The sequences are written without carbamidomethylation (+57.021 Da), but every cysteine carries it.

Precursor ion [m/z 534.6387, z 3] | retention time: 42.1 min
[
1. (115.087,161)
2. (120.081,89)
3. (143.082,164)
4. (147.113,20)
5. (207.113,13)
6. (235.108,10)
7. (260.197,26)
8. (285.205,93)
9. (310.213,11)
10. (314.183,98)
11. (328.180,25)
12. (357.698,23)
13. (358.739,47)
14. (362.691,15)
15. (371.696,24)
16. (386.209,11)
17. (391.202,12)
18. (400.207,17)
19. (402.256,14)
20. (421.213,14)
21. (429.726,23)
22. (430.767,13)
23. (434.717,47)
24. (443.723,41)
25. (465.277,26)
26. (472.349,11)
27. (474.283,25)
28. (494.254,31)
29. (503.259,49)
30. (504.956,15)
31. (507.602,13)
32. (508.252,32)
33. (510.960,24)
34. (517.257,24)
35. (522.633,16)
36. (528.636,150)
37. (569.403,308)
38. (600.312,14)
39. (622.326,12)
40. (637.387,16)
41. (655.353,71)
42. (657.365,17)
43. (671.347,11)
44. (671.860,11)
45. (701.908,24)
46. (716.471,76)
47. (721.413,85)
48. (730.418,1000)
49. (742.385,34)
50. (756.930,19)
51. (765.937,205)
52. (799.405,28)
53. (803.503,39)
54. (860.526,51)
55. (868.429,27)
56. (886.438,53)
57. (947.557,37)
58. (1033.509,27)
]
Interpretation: AAGERGLSGSFPLVLK 0.99
Mods: none
Calculated mass: 1600.8937 Da
Explained intensity: 91%
Assignments:
[
1. (115.087,161) [a2]
2. (120.081,89) [F immonium]
3. (143.082,164) [b2]
4. (147.113,20) [y1]
5. (207.113,13) [int(SF-CO)]
6. (235.108,10) [int(SF)]
7. (260.197,26) [y2]
8. (285.205,93) [y5²⁺]
9. (310.213,11) [int(PLV)]
10. (314.183,98) [unassigned]
11. (328.180,25) [b7²⁺]
12. (357.698,23) [unassigned]
13. (358.739,47) [y6²⁺]
14. (362.691,15) [b8-H2O²⁺]
15. (371.696,24) [b8²⁺]
16. (386.209,11) [unassigned]
17. (391.202,12) [b9-H2O²⁺]
18. (400.207,17) [b9²⁺]
19. (402.256,14) [y7²⁺]
20. (421.213,14) [unassigned]
21. (429.726,23) [unassigned]
22. (430.767,13) [y8²⁺]
23. (434.717,47) [b10-H2O²⁺]
24. (443.723,41) [b10²⁺]
25. (465.277,26) [y9-H2O²⁺]
26. (472.349,11) [y4]
27. (474.283,25) [y9²⁺]
28. (494.254,31) [unassigned]
29. (503.259,49) [unassigned]
30. (504.956,15) [unassigned]
31. (507.602,13) [unassigned]
32. (508.252,32) [b11-H2O²⁺]
33. (510.960,24) [y15³⁺]
34. (517.257,24) [b11²⁺]
35. (522.633,16) [unassigned]
36. (528.636,150) [precursor-H2O³⁺]
37. (569.403,308) [y5]
38. (600.312,14) [unassigned]
39. (622.326,12) [b13²⁺]
40. (637.387,16) [y12²⁺]
41. (655.353,71) [b7]
42. (657.365,17) [unassigned]
43. (671.347,11) [unassigned]
44. (671.860,11) [b14²⁺]
45. (701.908,24) [y13²⁺]
46. (716.471,76) [y6]
47. (721.413,85) [y14-H2O²⁺]
48. (730.418,1000) [y14²⁺]
49. (742.385,34) [b8]
50. (756.930,19) [y15-H2O²⁺]
51. (765.937,205) [y15²⁺]
52. (799.405,28) [b9]
53. (803.503,39) [y7]
54. (860.526,51) [y8]
55. (868.429,27) [b10-H2O]
56. (886.438,53) [b10]
57. (947.557,37) [y9]
58. (1033.509,27) [b11]
]

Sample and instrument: Sample details: run type: standard. Spectra were acquired by HCD fragmentation. Sample: chemically synthesised peptides.